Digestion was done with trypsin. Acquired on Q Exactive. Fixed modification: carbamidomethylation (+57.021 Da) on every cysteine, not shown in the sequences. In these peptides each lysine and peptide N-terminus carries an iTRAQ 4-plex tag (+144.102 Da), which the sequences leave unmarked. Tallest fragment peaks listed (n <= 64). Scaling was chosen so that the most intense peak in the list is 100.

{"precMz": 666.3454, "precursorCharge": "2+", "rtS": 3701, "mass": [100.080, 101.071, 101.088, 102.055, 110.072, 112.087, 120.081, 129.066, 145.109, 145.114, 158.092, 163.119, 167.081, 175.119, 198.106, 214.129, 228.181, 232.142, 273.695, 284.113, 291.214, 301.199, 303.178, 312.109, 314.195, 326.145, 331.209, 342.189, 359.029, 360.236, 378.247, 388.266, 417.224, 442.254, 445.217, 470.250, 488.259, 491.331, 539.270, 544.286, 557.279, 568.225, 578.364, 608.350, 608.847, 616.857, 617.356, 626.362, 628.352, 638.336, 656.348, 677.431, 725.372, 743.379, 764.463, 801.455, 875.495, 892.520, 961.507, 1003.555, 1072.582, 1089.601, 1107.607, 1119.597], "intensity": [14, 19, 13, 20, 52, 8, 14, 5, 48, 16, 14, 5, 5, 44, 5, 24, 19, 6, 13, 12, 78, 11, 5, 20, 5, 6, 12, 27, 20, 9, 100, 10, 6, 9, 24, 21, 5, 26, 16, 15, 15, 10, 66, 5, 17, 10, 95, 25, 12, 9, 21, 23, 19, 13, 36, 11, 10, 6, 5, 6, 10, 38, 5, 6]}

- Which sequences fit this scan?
  S(+79.97)QQSVSLSK
P(correct): 99%

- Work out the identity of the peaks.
  101.071 immonium Q, 145.109 whole tag, 284.113 a1, 291.214 y1, 312.109 b1, 342.189 b2-H3PO4, 360.236 y2-H2O, 378.247 y2, 470.250 b3-H3PO4, 491.331 y3, 557.279 b4-H3PO4, 568.225 b3, 578.364 y4, 617.356 prec-H3PO4(2+), 656.348 b5-H3PO4, 677.431 y5, 743.379 b6-H3PO4, 764.463 y6, 875.495 y7-NH3, 892.520 y7, 1003.555 y8-NH3

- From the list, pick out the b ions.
  b1 and b3.

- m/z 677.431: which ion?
  m/z 677.431 is due to y5, that is, the last 5 residues (VSLSK), charge 1+.

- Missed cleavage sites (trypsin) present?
  Missed sites: 0.